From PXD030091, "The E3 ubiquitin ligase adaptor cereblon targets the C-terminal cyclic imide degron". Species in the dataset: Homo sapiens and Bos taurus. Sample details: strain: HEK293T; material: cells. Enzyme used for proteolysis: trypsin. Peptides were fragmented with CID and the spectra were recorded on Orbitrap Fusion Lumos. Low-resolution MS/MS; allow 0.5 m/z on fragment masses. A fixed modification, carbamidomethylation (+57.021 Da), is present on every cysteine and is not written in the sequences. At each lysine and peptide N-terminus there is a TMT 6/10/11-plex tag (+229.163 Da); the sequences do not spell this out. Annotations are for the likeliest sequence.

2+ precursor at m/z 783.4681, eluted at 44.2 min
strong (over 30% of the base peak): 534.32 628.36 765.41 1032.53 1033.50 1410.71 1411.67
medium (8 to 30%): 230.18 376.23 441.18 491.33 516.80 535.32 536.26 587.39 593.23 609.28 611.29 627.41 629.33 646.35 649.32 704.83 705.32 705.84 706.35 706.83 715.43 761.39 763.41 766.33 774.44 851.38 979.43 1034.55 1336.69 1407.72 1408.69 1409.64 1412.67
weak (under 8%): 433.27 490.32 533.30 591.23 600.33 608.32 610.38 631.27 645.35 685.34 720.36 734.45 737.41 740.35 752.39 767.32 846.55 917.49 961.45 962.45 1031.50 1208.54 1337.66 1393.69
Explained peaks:
y1 376.23
y2 433.27
y7++ 490.32
b5++ 516.80
y3 534.32
y3 13C 535.32
b1 587.39
y4-H2O 631.27
y4 649.32
b2 715.43
y5 720.36
prec-H2O++ 774.44
b3 846.55
y6 851.38
b4 917.49
y7-H2O 961.45
y7-NH3 962.45
y7 979.43
b5 1032.53
b5 13C 1033.50
Proposed peptide: KQMADTGK 0.99
Molecular formula: C59[13C]12H123N14[15N]3O19S
Monoisotopic mass: 1564.9215 Da
Error: +0.1 ppm
Explained intensity: 41%
Bond coverage: 7 of 7
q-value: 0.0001